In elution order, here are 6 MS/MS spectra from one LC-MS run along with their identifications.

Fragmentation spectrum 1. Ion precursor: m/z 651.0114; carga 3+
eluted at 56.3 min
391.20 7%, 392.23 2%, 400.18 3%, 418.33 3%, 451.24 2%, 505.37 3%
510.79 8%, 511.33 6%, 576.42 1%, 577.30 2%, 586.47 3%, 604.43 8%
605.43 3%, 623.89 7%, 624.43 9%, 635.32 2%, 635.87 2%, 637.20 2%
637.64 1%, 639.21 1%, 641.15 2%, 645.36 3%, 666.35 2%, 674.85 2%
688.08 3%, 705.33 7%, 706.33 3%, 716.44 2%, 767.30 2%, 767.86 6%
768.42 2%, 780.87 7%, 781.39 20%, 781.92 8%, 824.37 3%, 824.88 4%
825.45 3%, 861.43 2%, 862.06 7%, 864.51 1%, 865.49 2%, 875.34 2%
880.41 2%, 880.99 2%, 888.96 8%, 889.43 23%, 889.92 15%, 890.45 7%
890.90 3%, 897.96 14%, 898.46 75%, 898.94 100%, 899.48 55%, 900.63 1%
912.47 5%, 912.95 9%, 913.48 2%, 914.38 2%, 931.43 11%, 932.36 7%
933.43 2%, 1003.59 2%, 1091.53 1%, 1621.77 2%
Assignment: [TMTpro]-LSVPYRPEQGESER
Confidence: 0.90
Monoisotopic mass: 1950.0131 Da | Backbone bonds with an ion: 9 of 13
Fragment matches:
* 889.43 = b13²⁺
* 781.39 = b11²⁺
* 931.43 = y8
* 510.79 = b6²⁺
* 604.43 = b3
* 932.36 = y8 M+1
* 391.20 = y3
* 705.33 = y6
* 623.89 = b8²⁺
* 645.36 = parent-H2O³⁺
* 688.08 = b9²⁺
* 605.43 = b3 M+1
* 418.33 = b1
* 824.37 = b12²⁺
* 505.37 = b2
* 586.47 = b3-H2O
* 706.33 = y6 M+1
* 767.30 = y13²⁺
* 392.23 = y3 M+1

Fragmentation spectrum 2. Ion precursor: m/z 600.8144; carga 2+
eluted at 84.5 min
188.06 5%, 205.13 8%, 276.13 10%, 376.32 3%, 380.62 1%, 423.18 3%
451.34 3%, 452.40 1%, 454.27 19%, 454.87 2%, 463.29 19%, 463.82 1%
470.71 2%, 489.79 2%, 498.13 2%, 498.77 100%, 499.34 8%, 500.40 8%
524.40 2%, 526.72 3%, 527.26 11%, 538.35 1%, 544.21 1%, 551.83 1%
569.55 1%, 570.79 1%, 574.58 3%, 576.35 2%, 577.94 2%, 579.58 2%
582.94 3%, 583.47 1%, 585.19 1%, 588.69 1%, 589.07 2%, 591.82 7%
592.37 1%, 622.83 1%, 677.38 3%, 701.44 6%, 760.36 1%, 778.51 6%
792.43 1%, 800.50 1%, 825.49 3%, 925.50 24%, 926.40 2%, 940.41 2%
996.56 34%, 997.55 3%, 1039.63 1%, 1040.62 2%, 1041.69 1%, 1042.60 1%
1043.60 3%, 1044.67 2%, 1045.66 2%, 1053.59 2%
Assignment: [TMTpro]-AEATTFAW
Confidence: 0.99
Monoisotopic mass: 1199.6147 Da | Backbone bonds with an ion: 5 of 7
Fragment matches:
* 996.56 = b7
* 925.50 = b6
* 276.13 = y2
* 205.13 = y1
* 591.82 = parent-H2O²⁺
* 778.51 = b5
* 188.06 = y1-NH3
* 825.49 = y7
* 423.18 = y3
* 997.55 = b7 M+1
* 376.32 = b1
* 677.38 = b4
* 524.40 = y4
* 926.40 = b6 M+1

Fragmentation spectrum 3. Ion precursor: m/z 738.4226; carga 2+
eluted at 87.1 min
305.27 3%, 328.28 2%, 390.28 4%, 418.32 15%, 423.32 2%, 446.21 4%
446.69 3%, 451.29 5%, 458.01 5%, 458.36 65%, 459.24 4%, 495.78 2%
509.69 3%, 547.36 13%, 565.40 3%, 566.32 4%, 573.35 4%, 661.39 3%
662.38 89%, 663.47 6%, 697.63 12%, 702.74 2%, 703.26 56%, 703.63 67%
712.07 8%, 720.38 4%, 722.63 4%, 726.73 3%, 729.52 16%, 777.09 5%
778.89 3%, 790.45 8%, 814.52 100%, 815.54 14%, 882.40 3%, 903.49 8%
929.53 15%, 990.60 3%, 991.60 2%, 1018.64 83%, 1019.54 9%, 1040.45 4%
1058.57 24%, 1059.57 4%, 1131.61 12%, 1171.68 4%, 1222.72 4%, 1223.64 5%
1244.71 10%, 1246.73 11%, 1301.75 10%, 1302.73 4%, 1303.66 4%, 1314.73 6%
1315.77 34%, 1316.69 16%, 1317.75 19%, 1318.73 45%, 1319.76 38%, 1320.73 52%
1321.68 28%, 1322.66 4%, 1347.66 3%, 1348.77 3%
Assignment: [TMTpro]-LEN[Deamidated]AGLDLLGR
Confidence: 0.99
Monoisotopic mass: 1474.8316 Da | Backbone bonds with an ion: 9 of 10
Fragment matches:
* 814.52 = y8
* 662.38 = b3
* 1018.64 = b7
* 458.36 = y4
* 1058.57 = y10
* 729.52 = parent-H2O²⁺
* 418.32 = b1
* 929.53 = y9
* 815.54 = y8 M+1
* 547.36 = b2
* 1131.61 = b8
* 1301.75 = b10
* 1244.71 = b9
* 1019.54 = b7 M+1
* 790.45 = b5
* 903.49 = b6
* 663.47 = b3 M+1
* 459.24 = y4 M+1
* 1059.57 = y10 M+1
* 573.35 = y5
* 1302.73 = b10 M+1
* 390.28 = a1
* 990.60 = a7
* 328.28 = y3-NH3

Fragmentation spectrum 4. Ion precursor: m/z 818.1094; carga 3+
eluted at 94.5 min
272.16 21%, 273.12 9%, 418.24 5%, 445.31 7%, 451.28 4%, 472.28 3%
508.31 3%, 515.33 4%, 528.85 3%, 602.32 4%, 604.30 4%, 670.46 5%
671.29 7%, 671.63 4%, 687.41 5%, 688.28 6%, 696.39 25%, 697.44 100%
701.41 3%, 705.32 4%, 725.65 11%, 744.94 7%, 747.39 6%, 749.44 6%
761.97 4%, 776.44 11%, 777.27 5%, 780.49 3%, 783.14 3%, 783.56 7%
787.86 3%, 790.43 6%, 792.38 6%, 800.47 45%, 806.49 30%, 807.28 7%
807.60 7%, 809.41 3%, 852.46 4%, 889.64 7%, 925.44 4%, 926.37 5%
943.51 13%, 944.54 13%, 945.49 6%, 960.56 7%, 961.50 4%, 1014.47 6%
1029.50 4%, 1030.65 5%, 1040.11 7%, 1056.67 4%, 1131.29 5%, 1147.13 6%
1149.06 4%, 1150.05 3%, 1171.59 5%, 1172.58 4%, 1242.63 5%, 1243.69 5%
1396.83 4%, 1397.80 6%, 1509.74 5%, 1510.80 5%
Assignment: [TMTpro]-AIDTALASYADLHGFGAVSLR
Confidence: 0.99
Monoisotopic mass: 2451.3083 Da | Backbone bonds with an ion: 12 of 20
Fragment matches:
* 806.49 = y8
* 943.51 = y9
* 776.44 = b5
* 960.56 = b7
* 889.64 = b6
* 749.44 = y7
* 1242.63 = y12
* 687.41 = b4-H2O
* 777.27 = b5 M+1
* 1509.74 = b12
* 1243.69 = y12 M+1
* 1510.80 = b12 M+1
* 1171.59 = y11
* 705.32 = b4
* 604.30 = b3
* 1396.83 = b11
* 1056.67 = y10
* 602.32 = y6
* 961.50 = b7 M+1
* 852.46 = b14²⁺
* 1172.58 = y11 M+1
* 528.85 = y10²⁺

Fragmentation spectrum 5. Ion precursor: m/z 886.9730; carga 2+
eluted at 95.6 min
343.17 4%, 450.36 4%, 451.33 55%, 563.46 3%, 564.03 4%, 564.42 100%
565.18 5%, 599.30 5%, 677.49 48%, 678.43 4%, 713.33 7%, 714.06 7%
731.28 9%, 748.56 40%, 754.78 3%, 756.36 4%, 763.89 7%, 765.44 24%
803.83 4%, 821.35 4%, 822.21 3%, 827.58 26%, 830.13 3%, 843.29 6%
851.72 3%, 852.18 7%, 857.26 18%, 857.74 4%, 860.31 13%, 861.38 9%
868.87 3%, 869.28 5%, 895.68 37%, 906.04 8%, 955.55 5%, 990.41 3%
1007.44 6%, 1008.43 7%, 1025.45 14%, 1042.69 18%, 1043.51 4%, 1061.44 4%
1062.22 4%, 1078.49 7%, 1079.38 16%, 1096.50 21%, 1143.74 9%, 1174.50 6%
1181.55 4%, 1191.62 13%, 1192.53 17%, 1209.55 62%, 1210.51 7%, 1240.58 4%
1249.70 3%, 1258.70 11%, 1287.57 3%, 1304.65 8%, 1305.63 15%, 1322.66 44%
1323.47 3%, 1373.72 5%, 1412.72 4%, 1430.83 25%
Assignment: NEVGDDTFFAILK[TMTpro]
Confidence: 0.99
Monoisotopic mass: 1771.9317 Da | Backbone bonds with an ion: 12 of 12
Fragment matches:
* 564.42 = y2
* 1209.55 = b11
* 451.33 = y1
* 677.49 = y3
* 1322.66 = b12
* 748.56 = y4
* 895.68 = y5
* 1430.83 = y10
* 765.44 = y11²⁺
* 1096.50 = b10
* 1042.69 = y6
* 1192.53 = b11-NH3
* 1079.38 = b10-NH3
* 1305.63 = b12-NH3
* 1025.45 = b9
* 860.31 = b8-H2O
* 1191.62 = b11-H2O
* 1258.70 = y8
* 731.28 = b7
* 1143.74 = y7
* 1304.65 = b12-H2O
* 713.33 = b7-H2O
* 1008.43 = b9-NH3
* 1210.51 = b11 M+1
* 1078.49 = b10-H2O
* 1007.44 = b9-H2O
* 1373.72 = y9
* 343.17 = b3
* 1181.55 = a11
* 1043.51 = y6 M+1
* 1412.72 = y10-H2O
* 678.43 = y3 M+1
* 1323.47 = b12 M+1
* 830.13 = y12²⁺

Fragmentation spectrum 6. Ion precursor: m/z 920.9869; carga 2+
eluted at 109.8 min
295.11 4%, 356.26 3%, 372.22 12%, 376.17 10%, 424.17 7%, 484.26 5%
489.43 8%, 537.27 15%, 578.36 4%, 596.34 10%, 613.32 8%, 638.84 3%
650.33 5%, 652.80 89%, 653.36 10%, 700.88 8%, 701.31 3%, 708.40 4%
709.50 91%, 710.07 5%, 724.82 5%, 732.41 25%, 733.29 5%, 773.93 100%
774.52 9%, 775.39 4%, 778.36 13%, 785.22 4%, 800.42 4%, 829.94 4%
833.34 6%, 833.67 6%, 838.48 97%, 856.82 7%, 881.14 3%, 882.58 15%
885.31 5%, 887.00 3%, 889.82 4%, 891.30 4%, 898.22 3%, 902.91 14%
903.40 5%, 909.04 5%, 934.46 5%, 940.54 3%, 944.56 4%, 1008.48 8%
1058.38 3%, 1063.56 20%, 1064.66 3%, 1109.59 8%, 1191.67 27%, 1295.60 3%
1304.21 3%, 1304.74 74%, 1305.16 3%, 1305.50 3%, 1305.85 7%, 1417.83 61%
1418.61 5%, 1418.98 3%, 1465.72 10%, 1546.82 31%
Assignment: [TMTpro]-ALGWTTEQILEEF
Confidence: 0.99
Monoisotopic mass: 1839.9579 Da | Backbone bonds with an ion: 11 of 12
Fragment matches:
* 1304.74 = b9
* 1417.83 = b10
* 1546.82 = b11
* 1191.67 = b8
* 732.41 = b4
* 1063.56 = b7
* 537.27 = y4
* 778.36 = y6
* 1465.72 = y12
* 376.17 = b1
* 489.43 = b2
* 1109.59 = y9
* 1008.48 = y8
* 424.17 = y3
* 833.34 = b5
* 733.29 = b4 M+1
* 934.46 = b6
* 650.33 = y5
* 295.11 = y2
* 1064.66 = b7 M+1
* 1295.60 = y10

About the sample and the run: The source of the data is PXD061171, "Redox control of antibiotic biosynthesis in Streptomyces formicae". Sample organism: Streptomyces formicae. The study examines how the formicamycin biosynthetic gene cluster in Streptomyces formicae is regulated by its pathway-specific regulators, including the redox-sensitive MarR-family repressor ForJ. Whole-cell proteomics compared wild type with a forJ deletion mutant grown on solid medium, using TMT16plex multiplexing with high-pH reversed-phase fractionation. The sample: material: whole-cell biomass; medium: SFM agar; time: 5 days growth. Cleaved with trypsin. Setup: Orbitrap Eclipse, CID. The fragment scans are low resolution (about ±0.5 m/z).